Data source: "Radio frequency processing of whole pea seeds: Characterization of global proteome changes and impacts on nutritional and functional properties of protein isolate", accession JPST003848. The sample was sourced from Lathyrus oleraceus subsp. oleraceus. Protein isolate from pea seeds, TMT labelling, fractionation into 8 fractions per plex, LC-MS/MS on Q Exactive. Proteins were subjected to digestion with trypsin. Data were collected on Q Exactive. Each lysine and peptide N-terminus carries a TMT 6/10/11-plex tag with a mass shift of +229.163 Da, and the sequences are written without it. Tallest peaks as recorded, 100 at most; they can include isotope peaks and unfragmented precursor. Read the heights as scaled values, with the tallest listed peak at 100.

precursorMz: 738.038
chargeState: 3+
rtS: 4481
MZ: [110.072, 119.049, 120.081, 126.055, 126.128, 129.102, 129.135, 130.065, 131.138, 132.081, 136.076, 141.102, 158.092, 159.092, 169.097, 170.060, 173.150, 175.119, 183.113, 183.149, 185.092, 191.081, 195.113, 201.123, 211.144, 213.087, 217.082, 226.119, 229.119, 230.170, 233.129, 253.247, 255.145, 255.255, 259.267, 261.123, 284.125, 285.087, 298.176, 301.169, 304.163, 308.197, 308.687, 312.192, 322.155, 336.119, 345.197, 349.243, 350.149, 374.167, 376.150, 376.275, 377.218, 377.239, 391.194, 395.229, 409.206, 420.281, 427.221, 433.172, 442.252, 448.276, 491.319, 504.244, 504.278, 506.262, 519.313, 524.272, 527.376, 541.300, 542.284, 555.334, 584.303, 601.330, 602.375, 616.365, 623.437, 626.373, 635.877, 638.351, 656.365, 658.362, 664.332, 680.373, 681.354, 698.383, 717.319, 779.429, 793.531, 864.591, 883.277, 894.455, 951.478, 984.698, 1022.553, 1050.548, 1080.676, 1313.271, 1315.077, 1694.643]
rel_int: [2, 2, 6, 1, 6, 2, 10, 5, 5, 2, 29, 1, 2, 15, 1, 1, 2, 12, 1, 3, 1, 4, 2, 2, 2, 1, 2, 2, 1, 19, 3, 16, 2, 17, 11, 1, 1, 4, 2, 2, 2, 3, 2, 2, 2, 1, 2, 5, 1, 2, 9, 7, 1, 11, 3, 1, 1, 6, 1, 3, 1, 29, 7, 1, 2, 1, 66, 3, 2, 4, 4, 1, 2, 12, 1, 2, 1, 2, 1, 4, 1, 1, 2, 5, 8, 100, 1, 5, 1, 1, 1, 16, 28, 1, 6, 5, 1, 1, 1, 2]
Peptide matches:
#1 FAAPYDGVYWDPPLSER (confidence 99%)
Modified residues: only the fixed ones
Molecular formula: C102[13C]4H147N22[15N]O29
Monoisotopic mass: 2211.0840 Da
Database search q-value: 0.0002
Residues the ladder does not order: Y9-D11
Peak identities: 120.081 (Imm-F), 126.128 (reporter), 129.135 (reporter), 131.138 (reporter), 136.076 (Imm-Y), 141.102 (internal-AP-CO), 158.092 (y1-NH3), 159.092 (Imm-W), 169.097 (internal-AP), 175.119 (y1), 183.113 (internal-LS-H2O), 183.149 (internal-PL-CO), 185.092 (internal-DP-CO), 195.113 (internal-PP), 201.123 (internal-LS), 211.144 (internal-PL), 213.087 (internal-DP), 217.082 (internal-SE), 230.170 (tag ion), 233.129 (internal-PY-CO), 261.123 (internal-PY), 298.176 (internal-PLS), 301.169 (y5^2), 304.163 (y2), 308.197 (internal-PPL), 322.155 (internal-YW-CO), 336.119 (internal-YDG), 349.243 (a1), 350.149 (internal-YW), 374.167 (y3-NH3), 376.150 (internal-PYD), 377.239 (b1), 391.194 (y3), 395.229 (internal-PPLS), 420.281 (a2), 427.221 (internal-PLSE), 433.172 (internal-PYDG), 448.276 (b2), 491.319 (a3), 504.278 (y4), 519.313 (b3), 524.272 (internal-PPLSE), 584.303 (y5-NH3), 601.330 (y5), 616.365 (b4), 680.373 (y6-H2O), 681.354 (y6-NH3), 698.383 (y6), 779.429 (b5), 894.455 (b6), 951.478 (b7), 1022.553 (a8), 1050.548 (b8)